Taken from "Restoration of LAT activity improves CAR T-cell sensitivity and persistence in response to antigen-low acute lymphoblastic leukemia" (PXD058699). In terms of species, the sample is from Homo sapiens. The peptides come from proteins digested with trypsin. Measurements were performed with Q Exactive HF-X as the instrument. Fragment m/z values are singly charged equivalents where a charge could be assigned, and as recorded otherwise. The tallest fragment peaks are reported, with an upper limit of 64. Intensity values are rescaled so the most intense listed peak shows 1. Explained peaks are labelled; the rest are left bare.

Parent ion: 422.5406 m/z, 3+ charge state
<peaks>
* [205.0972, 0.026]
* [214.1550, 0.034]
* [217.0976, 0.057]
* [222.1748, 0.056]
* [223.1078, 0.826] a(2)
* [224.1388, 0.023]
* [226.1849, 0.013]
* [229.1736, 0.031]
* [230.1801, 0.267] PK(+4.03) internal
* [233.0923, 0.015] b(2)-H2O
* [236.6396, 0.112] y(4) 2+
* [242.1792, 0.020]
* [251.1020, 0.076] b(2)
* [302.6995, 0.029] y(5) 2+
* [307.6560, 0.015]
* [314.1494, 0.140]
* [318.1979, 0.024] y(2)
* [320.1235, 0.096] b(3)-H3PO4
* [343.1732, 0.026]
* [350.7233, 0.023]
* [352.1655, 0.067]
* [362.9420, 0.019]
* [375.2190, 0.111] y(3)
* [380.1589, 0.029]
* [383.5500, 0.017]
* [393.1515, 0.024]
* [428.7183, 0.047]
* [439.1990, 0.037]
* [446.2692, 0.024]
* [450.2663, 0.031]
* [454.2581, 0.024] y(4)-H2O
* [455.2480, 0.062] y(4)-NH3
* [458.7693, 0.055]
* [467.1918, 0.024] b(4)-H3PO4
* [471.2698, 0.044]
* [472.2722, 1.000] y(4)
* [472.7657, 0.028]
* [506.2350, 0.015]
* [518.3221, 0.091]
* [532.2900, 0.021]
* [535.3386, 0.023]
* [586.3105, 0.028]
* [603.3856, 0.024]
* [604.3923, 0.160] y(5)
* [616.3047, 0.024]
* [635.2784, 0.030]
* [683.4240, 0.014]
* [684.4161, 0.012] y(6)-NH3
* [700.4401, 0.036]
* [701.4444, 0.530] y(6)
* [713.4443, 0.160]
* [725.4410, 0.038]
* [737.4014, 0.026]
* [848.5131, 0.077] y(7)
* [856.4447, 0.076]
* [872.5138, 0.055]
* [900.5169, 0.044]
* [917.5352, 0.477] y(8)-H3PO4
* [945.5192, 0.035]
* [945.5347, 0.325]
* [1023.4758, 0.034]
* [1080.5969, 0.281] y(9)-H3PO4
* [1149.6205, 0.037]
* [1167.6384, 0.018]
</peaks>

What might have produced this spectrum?
SYS(+79.97)FPK(+4.03)PGHR(+6.02)
Probability: 95%
Other candidates: none in contention

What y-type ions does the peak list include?
y2, y3, y4, y5, y6 and y7.